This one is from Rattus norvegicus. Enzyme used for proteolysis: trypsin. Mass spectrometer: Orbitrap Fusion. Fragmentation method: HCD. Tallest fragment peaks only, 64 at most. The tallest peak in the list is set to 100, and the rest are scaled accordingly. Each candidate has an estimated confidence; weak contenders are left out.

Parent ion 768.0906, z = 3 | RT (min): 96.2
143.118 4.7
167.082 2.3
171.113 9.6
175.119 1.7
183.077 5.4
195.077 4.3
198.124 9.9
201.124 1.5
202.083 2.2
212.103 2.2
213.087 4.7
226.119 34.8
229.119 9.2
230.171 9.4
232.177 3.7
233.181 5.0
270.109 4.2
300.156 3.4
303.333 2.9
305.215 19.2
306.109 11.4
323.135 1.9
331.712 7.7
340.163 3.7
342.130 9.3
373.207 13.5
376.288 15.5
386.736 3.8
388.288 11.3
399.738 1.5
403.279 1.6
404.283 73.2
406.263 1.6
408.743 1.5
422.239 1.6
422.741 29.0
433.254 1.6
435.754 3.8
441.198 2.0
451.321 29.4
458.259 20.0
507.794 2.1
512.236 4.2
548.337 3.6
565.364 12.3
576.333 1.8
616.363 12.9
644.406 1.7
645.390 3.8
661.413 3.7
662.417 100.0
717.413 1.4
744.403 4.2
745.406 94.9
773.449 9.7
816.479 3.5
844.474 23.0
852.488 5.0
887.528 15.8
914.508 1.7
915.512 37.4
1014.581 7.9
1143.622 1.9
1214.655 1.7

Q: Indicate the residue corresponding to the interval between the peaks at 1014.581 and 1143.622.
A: Observed 129.041, residue mass 129.043, matched to glutamate (E).

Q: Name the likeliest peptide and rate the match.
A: [+304.2071]-VPDEVAVEASNPQPNK[+304.2071]
Assignment confidence: 99%

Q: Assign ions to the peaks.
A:
m/z 451.321: y1
m/z 565.364: y2
m/z 662.417: y3
m/z 331.712: y3++
m/z 887.528: y5
m/z 404.283: b1
m/z 616.363: b3
m/z 745.406: b4
m/z 844.474: b5
m/z 915.512: b6
m/z 1014.581: b7
m/z 1143.622: b8
m/z 1214.655: b9
m/z 548.337: y2-NH3
m/z 644.406: y3-H2O
m/z 645.390: y3-NH3
m/z 773.449: y4-NH3
m/z 435.754: y5-NH3++
m/z 376.288: a1
m/z 717.413: a4
m/z 816.479: a5
m/z 143.118: int(VA-CO)
m/z 171.113: int(VA)
m/z 198.124: int(PQ-CO)
m/z 201.124: int(EV-CO)
m/z 202.083: int(SN)
m/z 212.103: int(NP)
m/z 213.087: int(PD)
m/z 226.119: int(PQ)
m/z 229.119: int(EV)
m/z 300.156: int(EVA)
m/z 340.163: int(NPQ)
m/z 342.130: int(PDE)
m/z 441.198: int(PDEV)
m/z 512.236: int(PDEVA)
m/z 305.215: cleaved tag

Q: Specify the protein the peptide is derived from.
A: Cap binding complex dependent translation initiation factor (Ctif, A0A8I6AIM0), residues 373 to 388.